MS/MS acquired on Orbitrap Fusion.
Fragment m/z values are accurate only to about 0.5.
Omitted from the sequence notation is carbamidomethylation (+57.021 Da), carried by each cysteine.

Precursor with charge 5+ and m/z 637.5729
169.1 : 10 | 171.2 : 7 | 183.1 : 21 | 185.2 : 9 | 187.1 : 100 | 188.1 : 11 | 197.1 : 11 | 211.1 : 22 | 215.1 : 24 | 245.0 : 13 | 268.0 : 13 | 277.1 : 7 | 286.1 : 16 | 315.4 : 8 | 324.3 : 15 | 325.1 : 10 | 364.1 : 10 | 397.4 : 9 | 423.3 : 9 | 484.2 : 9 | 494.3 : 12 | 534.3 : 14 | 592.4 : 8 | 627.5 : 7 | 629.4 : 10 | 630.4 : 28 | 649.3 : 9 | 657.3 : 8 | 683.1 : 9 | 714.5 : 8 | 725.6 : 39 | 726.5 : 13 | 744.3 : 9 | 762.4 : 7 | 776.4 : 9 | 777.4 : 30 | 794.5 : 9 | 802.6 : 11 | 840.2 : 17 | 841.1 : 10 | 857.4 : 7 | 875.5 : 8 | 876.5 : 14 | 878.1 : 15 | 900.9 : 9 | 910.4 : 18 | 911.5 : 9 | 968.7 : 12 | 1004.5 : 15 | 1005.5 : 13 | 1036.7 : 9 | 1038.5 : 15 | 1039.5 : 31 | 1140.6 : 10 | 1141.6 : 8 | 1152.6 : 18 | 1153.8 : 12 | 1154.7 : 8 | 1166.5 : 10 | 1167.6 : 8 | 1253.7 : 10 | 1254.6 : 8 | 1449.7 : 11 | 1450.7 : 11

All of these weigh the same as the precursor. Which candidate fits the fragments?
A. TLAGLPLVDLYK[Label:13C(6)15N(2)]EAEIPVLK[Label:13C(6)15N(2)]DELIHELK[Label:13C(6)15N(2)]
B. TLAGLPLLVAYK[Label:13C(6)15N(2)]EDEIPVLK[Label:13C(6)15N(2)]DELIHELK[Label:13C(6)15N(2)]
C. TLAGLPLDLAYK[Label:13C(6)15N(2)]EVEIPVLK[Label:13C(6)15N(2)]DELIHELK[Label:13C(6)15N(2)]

TLAGLPLLVAYK[Label:13C(6)15N(2)]EDEIPVLK[Label:13C(6)15N(2)]DELIHELK[Label:13C(6)15N(2)], candidate B. How many b and y ions does each candidate match? 17 for A, 20 for B and 16 for C.

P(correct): 99%
Labelled peaks: a2+ at 187.1, b2-H2O+ at 197.1, b2+ at 215.1, b6++ at 277.1, b3+ at 286.1, y5++ at 324.3, y4+ at 534.3, y10++ at 627.5, y5-H2O+ at 629.4, y5-NH3+ at 630.4, y12++ at 725.6, b8-NH3+ at 762.4, b15-H2O++ or y20+++ at 802.6, y21+++ at 840.2, y23+++ at 910.4, y16++ at 968.7, y8+ at 1004.5, y17++ at 1036.7, y9+ at 1140.6, y9+ iso1 at 1141.6, y10+ at 1253.7, y10+ iso1 at 1254.6